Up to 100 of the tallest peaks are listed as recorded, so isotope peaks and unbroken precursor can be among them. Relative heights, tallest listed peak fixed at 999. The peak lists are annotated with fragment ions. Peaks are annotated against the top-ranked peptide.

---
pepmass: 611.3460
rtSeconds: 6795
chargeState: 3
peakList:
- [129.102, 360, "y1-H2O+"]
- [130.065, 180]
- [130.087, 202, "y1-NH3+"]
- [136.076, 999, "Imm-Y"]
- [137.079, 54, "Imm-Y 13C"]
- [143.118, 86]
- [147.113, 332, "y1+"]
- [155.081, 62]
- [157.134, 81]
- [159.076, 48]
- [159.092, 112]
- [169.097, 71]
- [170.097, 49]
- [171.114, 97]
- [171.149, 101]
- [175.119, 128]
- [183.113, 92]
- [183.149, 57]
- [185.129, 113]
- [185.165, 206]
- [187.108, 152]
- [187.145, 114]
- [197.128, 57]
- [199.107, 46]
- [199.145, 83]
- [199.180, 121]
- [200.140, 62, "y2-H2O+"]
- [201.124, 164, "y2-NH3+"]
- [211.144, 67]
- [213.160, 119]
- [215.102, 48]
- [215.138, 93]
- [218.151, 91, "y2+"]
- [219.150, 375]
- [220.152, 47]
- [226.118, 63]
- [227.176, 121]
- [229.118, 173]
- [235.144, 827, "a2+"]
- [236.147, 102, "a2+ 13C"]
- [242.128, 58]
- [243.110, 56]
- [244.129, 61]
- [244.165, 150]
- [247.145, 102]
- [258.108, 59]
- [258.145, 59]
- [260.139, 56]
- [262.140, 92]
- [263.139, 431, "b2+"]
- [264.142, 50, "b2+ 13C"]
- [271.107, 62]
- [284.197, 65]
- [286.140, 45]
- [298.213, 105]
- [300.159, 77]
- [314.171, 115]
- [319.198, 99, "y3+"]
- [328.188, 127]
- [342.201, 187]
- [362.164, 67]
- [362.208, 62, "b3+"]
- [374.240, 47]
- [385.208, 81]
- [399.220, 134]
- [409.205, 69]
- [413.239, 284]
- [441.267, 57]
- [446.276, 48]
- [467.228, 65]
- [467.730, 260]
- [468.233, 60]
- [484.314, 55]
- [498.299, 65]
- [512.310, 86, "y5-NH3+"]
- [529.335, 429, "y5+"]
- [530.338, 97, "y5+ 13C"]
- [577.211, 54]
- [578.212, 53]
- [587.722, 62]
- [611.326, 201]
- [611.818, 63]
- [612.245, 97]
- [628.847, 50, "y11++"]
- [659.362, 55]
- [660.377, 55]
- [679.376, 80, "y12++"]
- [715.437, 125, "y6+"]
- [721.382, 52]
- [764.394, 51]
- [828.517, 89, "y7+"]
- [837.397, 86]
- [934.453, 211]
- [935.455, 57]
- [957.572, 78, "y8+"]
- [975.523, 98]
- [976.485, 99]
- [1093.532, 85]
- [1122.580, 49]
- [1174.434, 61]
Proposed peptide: YVVLTGNQELK[+58.0055]PLTAK (75%) or something unlisted (25%)

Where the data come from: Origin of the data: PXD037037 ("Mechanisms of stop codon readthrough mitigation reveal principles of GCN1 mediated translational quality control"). Species listed for the study: Caenorhabditis elegans and Homo sapiens. Protease for the digest: trypsin. Spectra were recorded on Q Exactive HF using HCD fragmentation.